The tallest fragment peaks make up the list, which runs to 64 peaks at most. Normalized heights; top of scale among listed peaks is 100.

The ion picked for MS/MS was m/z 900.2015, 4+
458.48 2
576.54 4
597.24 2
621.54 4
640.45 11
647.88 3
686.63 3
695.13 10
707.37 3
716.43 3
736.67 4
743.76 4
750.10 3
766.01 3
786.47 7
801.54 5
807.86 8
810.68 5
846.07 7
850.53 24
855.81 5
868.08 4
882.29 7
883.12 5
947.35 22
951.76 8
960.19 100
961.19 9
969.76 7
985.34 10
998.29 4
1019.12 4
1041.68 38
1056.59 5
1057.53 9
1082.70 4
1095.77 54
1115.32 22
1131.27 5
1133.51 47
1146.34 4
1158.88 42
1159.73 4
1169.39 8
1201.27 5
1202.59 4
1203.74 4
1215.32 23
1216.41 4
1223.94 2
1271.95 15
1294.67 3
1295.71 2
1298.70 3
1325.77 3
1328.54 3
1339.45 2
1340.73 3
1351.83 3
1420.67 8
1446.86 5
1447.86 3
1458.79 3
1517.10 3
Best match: SLIDDTNPSLIISFYPGYAVHPDHEATADAVIR (confidence 0.99)
Mods: none
Error: -0.5 ppm
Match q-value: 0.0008
From protein: Uncharacterized protein (NWMN_0530, A0A0H3KEM8)
Organism: Staphylococcus aureus
Interpreted peaks:
458.48 2 y4
576.54 4 unknown
597.24 2 unknown
621.54 4 unknown
640.45 11 y18^3+
647.88 3 unknown
686.63 3 unknown
695.13 10 y19^3+
707.37 3 unknown
716.43 3 unknown
736.67 4 unknown
743.76 4 unknown
750.10 3 unknown
766.01 3 unknown
786.47 7 unknown
801.54 5 unknown
807.86 8 unknown
810.68 5 unknown
846.07 7 unknown
850.53 24 unknown
855.81 5 unknown
868.08 4 unknown
882.29 7 unknown
883.12 5 unknown
947.35 22 y26^3+
951.76 8 unknown
960.19 100 y18^2+
961.19 9 unknown
969.76 7 unknown
985.34 10 y27^3+
998.29 4 unknown
1019.12 4 unknown
1041.68 38 y19^2+
1056.59 5 b10
1057.53 9 y29^3+
1082.70 4 y10
1095.77 54 y30^3+
1115.32 22 y20^2+
1131.27 5 unknown
1133.51 47 y31^3+
1146.34 4 unknown
1158.88 42 y21^2+
1159.73 4 unknown
1169.39 8 unknown
1201.27 5 b22^2+
1202.59 4 unknown
1203.74 4 unknown
1215.32 23 y22^2+
1216.41 4 unknown
1223.94 2 unknown
1271.95 15 y23^2+
1294.67 3 y12
1295.71 2 y12 isotope
1298.70 3 unknown
1325.77 3 unknown
1328.54 3 unknown
1339.45 2 unknown
1340.73 3 unknown
1351.83 3 unknown
1420.67 8 unknown
1446.86 5 unknown
1447.86 3 unknown
1458.79 3 unknown
1517.10 3 unknown

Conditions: Sample source (organism): Staphylococcus aureus subsp. aureus str. Newman. Sample details: strain: Newman; material: cells; medium: chemically defined medium without methionine; treatment: methionine addition after methionine deprivation; dose: 10 mM methionine. For digestion, trypsin was used. The fragment scans are low resolution (about ±0.5 m/z).